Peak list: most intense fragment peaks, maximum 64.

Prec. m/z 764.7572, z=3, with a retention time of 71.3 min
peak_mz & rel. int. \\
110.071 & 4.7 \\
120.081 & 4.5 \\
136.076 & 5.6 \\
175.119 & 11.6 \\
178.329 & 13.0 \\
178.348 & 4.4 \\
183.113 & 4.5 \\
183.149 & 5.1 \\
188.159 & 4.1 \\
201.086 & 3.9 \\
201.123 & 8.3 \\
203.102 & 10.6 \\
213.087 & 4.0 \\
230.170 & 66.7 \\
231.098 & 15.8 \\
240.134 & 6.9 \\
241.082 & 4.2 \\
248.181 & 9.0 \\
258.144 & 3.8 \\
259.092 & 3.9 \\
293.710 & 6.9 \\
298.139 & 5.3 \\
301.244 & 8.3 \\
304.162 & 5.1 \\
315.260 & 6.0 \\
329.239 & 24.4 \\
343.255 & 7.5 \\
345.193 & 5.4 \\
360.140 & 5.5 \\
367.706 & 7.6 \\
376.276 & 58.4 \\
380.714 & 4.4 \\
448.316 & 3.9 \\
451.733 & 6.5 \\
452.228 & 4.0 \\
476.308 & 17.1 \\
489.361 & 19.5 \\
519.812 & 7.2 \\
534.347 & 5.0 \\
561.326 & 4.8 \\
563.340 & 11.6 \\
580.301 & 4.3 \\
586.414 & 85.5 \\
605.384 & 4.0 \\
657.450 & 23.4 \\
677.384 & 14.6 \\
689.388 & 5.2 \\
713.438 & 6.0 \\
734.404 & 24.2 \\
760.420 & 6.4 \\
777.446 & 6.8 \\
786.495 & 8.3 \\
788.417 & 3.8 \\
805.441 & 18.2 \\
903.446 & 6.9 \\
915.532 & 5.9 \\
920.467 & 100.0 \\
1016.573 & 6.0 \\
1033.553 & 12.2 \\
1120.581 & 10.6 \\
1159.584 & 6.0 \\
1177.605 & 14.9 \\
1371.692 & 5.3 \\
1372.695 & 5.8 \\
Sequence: [+229.1629]-VFSNGADLSGVTEEAPLK[+229.1629]
Chance of being right: 0.99
Other candidates: n/a
Share of listed intensity explained: 79%
Order not fixed by the main ion series: V11-T12
Identified fragments:
920.467  b7
586.414  y3
230.170  whole tag
376.276  y1
329.239  b1
734.404  b5
657.450  y4
489.361  y2
805.441  b6
476.308  b2
231.098  int. TE
1177.605  b10
677.384  b4
1033.553  b8
563.340  b3
203.102  int. TE-CO
1120.581  b9
786.495  y5
301.244  a1
201.123  int. LS
240.134  int. LSG-H2O
903.446  b7-NH3
293.710  y3 2+
777.446  a6
915.532  y6
360.140  int. TEE
298.139  int. EAP
120.081  immonium F
183.113  int. LS-H2O
241.082  int. EE-H2O
213.087  int. TE-H2O
201.086  int. EA
259.092  int. EE
448.316  a2
788.417  b6-NH3
258.144  int. LSG

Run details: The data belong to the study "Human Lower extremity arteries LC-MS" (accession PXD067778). Biological source: Homo sapiens. The study screens proteins in lower extremity arteries from patients with type 2 diabetes and from non-diabetic controls to find therapeutic targets for diabetic vascular complications. Three diabetic and three control artery samples, obtained at amputation, were labelled with a 6-plex TMT and measured together in repeated injections. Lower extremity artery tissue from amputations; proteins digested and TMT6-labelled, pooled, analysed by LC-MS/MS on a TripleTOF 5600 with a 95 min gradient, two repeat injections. Sample details: material: lower extremity artery. The sample was digested using trypsin. The instrument in this experiment was TripleTOF 5600; ions were fragmented by HCD.